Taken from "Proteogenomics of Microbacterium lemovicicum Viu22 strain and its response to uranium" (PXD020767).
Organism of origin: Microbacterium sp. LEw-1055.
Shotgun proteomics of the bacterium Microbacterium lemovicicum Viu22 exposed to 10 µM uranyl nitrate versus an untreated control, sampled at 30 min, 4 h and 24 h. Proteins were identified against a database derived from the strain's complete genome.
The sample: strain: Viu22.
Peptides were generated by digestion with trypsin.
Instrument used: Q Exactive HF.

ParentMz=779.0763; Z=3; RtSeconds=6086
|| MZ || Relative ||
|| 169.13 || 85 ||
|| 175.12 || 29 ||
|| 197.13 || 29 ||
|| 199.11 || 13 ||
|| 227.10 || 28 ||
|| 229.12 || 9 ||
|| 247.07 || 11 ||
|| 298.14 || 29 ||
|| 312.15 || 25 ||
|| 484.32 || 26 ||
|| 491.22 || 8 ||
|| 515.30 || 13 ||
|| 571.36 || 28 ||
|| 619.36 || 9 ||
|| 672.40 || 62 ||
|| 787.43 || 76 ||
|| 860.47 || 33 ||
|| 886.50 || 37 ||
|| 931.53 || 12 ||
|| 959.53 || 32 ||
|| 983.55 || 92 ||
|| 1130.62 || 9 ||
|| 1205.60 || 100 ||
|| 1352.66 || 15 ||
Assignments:
175.12	y1
484.32	y4
571.36	y5
672.40	y6
787.43	y7
886.50	y8
983.55	y9
1130.62	y10
515.30	b5
860.47	b8
959.53	b9
1205.60	b11
1352.66	b12
931.53	a9
169.13	internal-PV-28
197.13	internal-PV
199.11	internal-PT
247.07	internal-MD
312.15	internal-PVD
Best candidate: SGLTRPTFVMDFPVDTSPLVR
Posterior probability: 0.99
Runners-up: -
Chemical formula: C105H167N27O31S
Calculated monoisotopic mass: 2334.2042 Da
Precursor mass error: +1.2 ppm
Bonds covered: 11 of 20
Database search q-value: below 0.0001
From protein: Lysine--tRNA ligase (lysS, A0A147EZ76)
Observed mass: 2334.207 Da
Order not fixed by the main ion series: S1-R5, P6-F8, M10-D11, P18-V20